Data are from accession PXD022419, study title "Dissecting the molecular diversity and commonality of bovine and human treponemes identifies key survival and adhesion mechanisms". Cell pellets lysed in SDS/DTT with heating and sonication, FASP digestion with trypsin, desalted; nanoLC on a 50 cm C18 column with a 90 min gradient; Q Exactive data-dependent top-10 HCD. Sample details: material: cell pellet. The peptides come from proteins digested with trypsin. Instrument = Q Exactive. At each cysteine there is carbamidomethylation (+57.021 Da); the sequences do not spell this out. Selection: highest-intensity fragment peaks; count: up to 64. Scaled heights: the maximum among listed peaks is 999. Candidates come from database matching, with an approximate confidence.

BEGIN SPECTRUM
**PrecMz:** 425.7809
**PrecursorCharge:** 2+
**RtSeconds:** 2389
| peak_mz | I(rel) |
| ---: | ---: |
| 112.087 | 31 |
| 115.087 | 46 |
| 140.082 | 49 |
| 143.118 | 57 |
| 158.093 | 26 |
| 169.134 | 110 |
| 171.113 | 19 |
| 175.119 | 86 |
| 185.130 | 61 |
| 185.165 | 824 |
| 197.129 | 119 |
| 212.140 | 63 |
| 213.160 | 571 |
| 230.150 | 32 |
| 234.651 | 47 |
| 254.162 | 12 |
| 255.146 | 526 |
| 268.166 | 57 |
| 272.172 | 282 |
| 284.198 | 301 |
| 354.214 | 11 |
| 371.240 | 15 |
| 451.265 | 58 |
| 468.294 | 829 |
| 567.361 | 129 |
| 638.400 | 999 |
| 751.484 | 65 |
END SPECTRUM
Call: VIAVPVPR
Confidence: 99%
PTMs: none | Molecular formula: C40H71N11O9 | Calculated mass: 849.5436 Da | Precursor mass error: +4.3 ppm | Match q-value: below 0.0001 | Protein match: Glutaconate CoA-transferase subunit A (HMPREF9195_01431, A0AA87NU66) | Protein positions: 166-173 | Measured neutral mass: 849.547 Da
Peaks accounted for: y6+ 638.400 | y4+ 468.294 | a2+ 185.165 | b2+ 213.160 | y2-NH3+ 255.146 | b3+ 284.198 | y2+ 272.172 | y5+ 567.361 | internal VP 197.129 | internal VP-CO 169.134 | y1+ 175.119 | y7+ 751.484 | internal IA 185.130 | y4-NH3+ 451.265 | internal AVP 268.166 | internal AV-CO 143.118 | y4++ 234.651 | Imm-R-NH3 112.087 | y1-NH3+ 158.093 | internal AV 171.113 | y3+ 371.240 | y2-H2O+ 254.162 | y3-NH3+ 354.214